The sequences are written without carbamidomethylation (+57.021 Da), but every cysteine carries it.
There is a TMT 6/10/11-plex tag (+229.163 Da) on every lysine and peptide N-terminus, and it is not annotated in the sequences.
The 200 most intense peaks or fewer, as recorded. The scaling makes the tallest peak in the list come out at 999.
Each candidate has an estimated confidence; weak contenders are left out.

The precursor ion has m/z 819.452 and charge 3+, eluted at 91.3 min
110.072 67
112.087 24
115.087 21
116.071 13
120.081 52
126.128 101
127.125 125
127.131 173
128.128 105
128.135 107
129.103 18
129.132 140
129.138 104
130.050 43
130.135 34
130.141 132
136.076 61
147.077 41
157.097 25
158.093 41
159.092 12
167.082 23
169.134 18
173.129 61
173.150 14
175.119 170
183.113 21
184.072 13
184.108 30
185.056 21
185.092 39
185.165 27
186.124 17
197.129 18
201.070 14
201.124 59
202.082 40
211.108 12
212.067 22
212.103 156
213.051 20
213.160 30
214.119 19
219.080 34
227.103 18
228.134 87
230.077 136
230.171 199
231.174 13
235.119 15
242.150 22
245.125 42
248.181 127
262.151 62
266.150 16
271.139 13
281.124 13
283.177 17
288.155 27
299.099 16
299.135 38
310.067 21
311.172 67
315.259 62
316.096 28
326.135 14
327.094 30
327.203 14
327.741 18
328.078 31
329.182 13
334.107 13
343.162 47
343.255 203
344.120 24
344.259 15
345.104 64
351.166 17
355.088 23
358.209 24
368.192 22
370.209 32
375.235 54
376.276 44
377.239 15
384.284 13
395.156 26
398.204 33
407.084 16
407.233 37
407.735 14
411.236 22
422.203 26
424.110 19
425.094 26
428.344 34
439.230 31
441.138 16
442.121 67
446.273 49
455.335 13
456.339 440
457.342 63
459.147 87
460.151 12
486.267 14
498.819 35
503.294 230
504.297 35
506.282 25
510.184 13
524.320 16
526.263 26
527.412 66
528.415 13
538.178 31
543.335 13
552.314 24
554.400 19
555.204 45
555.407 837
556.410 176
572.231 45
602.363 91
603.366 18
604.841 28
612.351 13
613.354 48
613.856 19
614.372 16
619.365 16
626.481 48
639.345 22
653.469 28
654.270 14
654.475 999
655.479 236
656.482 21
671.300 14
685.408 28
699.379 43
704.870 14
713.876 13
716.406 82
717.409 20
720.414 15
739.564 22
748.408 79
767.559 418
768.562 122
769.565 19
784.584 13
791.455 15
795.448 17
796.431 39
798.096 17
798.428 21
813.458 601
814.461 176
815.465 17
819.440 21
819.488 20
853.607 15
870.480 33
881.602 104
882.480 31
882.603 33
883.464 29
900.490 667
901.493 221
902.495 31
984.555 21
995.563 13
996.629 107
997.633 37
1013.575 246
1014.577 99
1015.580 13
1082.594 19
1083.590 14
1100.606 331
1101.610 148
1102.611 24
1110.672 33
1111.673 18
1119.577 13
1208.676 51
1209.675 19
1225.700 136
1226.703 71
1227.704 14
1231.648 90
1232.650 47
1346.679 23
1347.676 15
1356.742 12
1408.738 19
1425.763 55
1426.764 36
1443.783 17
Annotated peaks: y1 = 175.119; y2 = 262.151; y3 = 375.235; y4 = 446.273; y5 = 503.294; y6 = 602.363; y7 = 716.406; y8 = 813.458; y8 2+ = 407.233; y9 = 900.490; y10 = 1013.575; y11 = 1100.606; y12 = 1231.648; y13 = 1346.679; b1 = 343.255; b2 = 456.339; b3 = 555.407; b4 = 654.475; b5 = 767.559; b6 = 881.602; b7 = 996.629; b8 = 1110.672; b9 = 1225.700; b10 = 1356.742; b11 = 1443.783; y1-NH3 = 158.093; y2-NH3 = 245.125; y3-NH3 = 358.209; y5-NH3 = 486.267; y7-NH3 = 699.379; y8-H2O = 795.448; y8-NH3 = 796.431; y9-H2O = 882.480; y9-NH3 = 883.464; y10-H2O = 995.563; y11-H2O = 1082.594; b9-NH3 = 1208.676; b11-H2O = 1425.763; a1 = 315.259; a2 = 428.344; a3 = 527.412; a4 = 626.481; a5 = 739.564; a6 = 853.607; VG-CO internal = 129.103; VG internal = 157.097; SP-H2O internal = 167.082; SI-CO internal = 173.129; SI-H2O internal = 183.113; PN-CO internal = 184.108; SP internal = 185.092; LV-CO internal = 185.165; NV-CO internal = 186.124; MS-H2O internal = 201.070; SI internal = 201.124; ND-CO internal = 202.082; PN internal = 212.103; LV internal = 213.160; NV internal = 214.119; MS internal = 219.080; LN internal = 228.134; ND internal = 230.077; GAL internal = 242.150; NVG internal = 271.139; SPN-H2O internal = 281.124; SIS internal = 288.155; SPN internal = 299.135; PNV internal = 311.172; DMS-H2O internal = 316.096; VLN internal = 327.203; GALS internal = 329.182; DMS internal = 334.107; LND internal = 343.162; NDN internal = 344.120; DND internal = 345.104; PNVG internal = 368.192; SPNV internal = 398.204; PNVGA internal = 439.230; NDND internal = 459.147; PNVGAL internal = 552.314; R-NH3 immonium = 112.087; tag ion = 230.171; reporter = 126.128; reporter = 127.125; reporter = 127.131; reporter = 128.128; reporter = 128.135; reporter = 129.132; reporter = 129.138; reporter = 130.135; reporter = 130.141; tag ion isotope = 231.174; b1 isotope = 344.259; y8 2+ isotope = 407.735; b2 isotope = 457.342; NDND internal isotope = 460.151; y5 isotope = 504.297; a3 isotope = 528.415; b3 isotope = 556.410; y6 isotope = 603.366; b4 isotope = 655.479; b4 2nd isotope = 656.482; y7 isotope = 717.409; b5 isotope = 768.562; b5 2nd isotope = 769.565; y8 isotope = 814.461; y8 2nd isotope = 815.465; b6 isotope = 882.603; y9 isotope = 901.493; y9 2nd isotope = 902.495; b7 isotope = 997.633; y10 isotope = 1014.577; y10 2nd isotope = 1015.580; y11-H2O isotope = 1083.590; y11 isotope = 1101.610; y11 2nd isotope = 1102.611; b8 isotope = 1111.673; b9-NH3 isotope = 1209.675; b9 isotope = 1226.703; b9 2nd isotope = 1227.704; y12 isotope = 1232.650; y13 isotope = 1347.676; b11-H2O isotope = 1426.764
Ranking:
- LLVVLNDNDMSISPNVGALSR: confident
Formula: C103[13C]4H183N28[15N]O34S; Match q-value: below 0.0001

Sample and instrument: The sample comes from Synechococcus elongatus PCC 7942 = FACHB-805. Experimental condition: strain: PCC 7942; method: TMT labelling, nanoLC-MS/MS Q Exactive HF-X, HCD DDA; mixed conditions: uninduced, 2 h induced, 4 h induced degron system (3 replicates each). Digestion protease: trypsin.